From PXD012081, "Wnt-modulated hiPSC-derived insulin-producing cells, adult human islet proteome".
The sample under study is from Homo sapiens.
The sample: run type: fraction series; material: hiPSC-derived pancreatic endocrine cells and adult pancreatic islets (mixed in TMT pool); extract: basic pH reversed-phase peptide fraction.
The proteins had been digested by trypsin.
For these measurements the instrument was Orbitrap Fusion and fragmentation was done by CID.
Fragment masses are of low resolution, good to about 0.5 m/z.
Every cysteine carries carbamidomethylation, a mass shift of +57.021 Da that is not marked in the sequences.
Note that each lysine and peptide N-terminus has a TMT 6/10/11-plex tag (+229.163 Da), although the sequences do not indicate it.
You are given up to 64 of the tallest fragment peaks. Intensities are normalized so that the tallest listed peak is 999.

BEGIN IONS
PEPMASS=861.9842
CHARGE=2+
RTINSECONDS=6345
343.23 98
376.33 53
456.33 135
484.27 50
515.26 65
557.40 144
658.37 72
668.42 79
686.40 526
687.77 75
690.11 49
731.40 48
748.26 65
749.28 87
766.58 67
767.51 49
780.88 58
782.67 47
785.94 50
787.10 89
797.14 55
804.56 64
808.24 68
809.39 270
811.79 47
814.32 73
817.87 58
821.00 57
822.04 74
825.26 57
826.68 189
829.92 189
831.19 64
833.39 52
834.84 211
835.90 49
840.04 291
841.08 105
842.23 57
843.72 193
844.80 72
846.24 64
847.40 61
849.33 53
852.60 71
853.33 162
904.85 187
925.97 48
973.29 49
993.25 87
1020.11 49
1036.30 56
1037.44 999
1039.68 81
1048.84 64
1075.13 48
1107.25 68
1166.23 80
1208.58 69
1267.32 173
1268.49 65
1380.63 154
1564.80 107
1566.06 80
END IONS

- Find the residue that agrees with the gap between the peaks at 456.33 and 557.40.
  Here the gap is 101.07, a match for threonine (T) with its residue mass of 101.05.

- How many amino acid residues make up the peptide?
  Its length is 13 residues.

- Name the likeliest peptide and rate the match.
  LLTEPPLNTPENR
Reliability: firm, 99%

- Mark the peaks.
  - y4, 515.26
- y9, 1037.44
- y11 +TE, 1267.32
- y12 +L, 1380.63
- b1 +L, 343.23
- b2 +L, 456.33
- b3 +T, 557.40
- b4 +E, 686.40
- b9, 1208.58
- y7-H2O, 825.26
- b4-H2O, 668.42
- a4, 658.37
- y11 isotope, 1268.49

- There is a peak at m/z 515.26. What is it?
  The peak at m/z 515.26 comes from y4, that is, the last 4 residues (PENR), charge 1+.

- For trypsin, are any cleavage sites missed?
  Zero.

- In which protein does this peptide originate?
  Actin-related protein 3 (ACTR3, P61158), residues 111 to 123.